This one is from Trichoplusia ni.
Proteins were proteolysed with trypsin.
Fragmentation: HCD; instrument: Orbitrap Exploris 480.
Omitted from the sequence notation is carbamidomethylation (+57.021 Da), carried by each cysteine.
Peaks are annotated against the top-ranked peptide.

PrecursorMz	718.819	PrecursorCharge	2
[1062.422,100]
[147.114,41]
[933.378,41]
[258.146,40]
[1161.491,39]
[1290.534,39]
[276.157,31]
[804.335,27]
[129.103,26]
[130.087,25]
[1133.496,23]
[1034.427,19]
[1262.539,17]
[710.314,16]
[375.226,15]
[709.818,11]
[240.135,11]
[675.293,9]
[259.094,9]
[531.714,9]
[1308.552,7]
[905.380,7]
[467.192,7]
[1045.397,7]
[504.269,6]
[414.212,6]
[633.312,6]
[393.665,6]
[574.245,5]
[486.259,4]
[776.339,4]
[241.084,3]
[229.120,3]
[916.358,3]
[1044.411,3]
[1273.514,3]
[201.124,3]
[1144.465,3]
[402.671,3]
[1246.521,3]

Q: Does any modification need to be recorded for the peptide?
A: The answer is no.

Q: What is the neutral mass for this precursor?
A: Take the m/z, subtract 1.00728, multiply what remains by 2, and you get 1435.623 Da.

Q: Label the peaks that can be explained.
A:
129.103,y1-18
130.087,y1-17
147.114,y1
201.124,internal-EV-28
229.120,internal-EV
241.084,internal-EE-18
258.146,y2-18
259.094,internal-EE
276.157,y2
375.226,y3
393.665,b7-18^2
402.671,b7^2
414.212,b4
467.192,b8^2
486.259,y4-18
504.269,y4
531.714,b9^2
574.245,b5
633.312,y5
675.293,b6
709.818,precursor-18^2
710.314,precursor-17^2
776.339,a7
804.335,b7
905.380,a8
916.358,b8-17
933.378,b8
1034.427,a9
1044.411,b9-18
1045.397,b9-17
1062.422,b9
1133.496,a10
1144.465,b10-17
1161.491,b10
1262.539,a11
1273.514,b11-17
1290.534,b11

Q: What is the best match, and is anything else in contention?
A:
  RAGECTEEEVEK | 99%

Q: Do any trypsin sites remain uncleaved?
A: n = 1; after R1.

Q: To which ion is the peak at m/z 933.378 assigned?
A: The peak at m/z 933.378 is the ion b8, which here means the first 8 residues (RAGECTEE), charge 1+.

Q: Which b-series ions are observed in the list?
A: b4, b5, b6, b7, b8, b9, b10 and b11.

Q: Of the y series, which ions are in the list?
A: y1, y2, y3, y4 and y5.